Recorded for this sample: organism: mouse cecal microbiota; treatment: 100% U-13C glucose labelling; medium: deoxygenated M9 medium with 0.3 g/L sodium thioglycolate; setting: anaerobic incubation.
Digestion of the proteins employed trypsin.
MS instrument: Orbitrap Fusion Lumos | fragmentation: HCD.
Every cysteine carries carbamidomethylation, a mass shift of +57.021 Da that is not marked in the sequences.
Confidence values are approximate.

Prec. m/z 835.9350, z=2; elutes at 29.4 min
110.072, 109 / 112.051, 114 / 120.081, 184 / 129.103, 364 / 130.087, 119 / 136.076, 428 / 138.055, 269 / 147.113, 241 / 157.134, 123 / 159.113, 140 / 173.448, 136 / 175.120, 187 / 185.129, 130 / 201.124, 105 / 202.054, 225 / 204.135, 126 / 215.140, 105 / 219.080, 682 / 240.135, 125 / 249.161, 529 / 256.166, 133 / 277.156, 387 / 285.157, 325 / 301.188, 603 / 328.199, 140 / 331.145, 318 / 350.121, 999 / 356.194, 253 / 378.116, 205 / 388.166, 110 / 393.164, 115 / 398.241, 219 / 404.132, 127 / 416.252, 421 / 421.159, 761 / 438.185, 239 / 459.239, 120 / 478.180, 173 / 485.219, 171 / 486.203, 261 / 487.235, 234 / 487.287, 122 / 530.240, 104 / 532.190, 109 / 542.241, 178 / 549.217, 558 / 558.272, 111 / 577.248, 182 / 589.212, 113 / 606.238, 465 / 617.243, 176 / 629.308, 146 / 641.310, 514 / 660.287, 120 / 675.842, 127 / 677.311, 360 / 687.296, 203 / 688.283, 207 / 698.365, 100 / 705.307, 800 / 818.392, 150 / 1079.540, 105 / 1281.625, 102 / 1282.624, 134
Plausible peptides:
1. YIITTADKVDSYPGK	90%
Chemical formula: C76H119N17O25
Calculated monoisotopic mass: 1669.8563 Da
Precursor mass error: -0.5 ppm
Explained intensity: 20%
Cleavages seen: 6 of 14
Neutral mass: 1669.855 Da
Order not fixed by the main ion series: Y1-I2, A6-Y12
Labelled peaks: 147.113 -> y1 | 204.135 -> y2 | 301.188 -> y3 | 1079.540 -> y10 | 1281.625 -> y12 | 277.156 -> b2 | 129.103 -> y1-H2O | 130.087 -> y1-NH3 | 249.161 -> a2 | 136.076 -> immonium Y | 1282.624 -> y12+i